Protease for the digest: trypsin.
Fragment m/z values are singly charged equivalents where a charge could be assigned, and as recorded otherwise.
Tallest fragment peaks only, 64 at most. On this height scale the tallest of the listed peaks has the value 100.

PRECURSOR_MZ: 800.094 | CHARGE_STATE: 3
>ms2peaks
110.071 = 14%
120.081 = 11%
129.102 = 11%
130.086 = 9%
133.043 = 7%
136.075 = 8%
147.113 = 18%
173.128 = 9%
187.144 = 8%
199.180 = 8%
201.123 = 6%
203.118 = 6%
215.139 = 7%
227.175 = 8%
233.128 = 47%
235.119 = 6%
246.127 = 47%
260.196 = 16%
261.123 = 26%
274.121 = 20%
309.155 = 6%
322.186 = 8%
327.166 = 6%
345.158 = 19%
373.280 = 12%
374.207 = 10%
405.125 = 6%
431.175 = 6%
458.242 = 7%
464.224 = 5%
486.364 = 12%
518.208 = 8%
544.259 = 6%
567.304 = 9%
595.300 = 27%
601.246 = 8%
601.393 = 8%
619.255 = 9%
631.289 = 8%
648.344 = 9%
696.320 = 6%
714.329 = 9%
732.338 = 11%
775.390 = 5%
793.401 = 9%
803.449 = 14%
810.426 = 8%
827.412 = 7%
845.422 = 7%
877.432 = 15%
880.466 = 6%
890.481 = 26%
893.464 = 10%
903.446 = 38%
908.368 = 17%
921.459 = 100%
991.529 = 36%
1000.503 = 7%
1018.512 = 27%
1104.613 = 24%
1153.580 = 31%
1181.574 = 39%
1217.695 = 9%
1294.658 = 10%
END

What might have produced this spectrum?
1) C(+57.02)IAIHPTQPYILTSSDDLLIK - almost certain, 99%

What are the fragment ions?
immonium H: 110.07
y1-H2O: 129.10
y1-NH3: 130.09
a1: 133.04
immonium Y: 136.08
y1: 147.11
y3++: 187.14
internal-IL-CO: 199.18
internal-LT: 215.14
internal-IL: 227.18
internal-PY-CO: 233.13
internal-HP: 235.12
a2: 246.13
y2: 260.20
internal-PY: 261.12
b2: 274.12
internal-PTQ-H2O: 309.16
internal-AIH: 322.19
internal-PTQ: 327.17
b3: 345.16
y3: 373.28
internal-PYI: 374.21
internal-SSDD: 405.13
internal-SDDL: 431.18
b4: 458.24
internal-HPTQ: 464.22
y4: 486.36
a5: 567.30
b5: 595.30
y5: 601.39
b7-H2O: 775.39
b7: 793.40
y7: 803.45
y8: 890.48
a8: 893.46
b8-H2O: 903.45
b8: 921.46
y9: 991.53
b9-H2O: 1000.50
b9: 1018.51
y10: 1104.61
a10: 1153.58
b10: 1181.57
y11: 1217.70
b11: 1294.66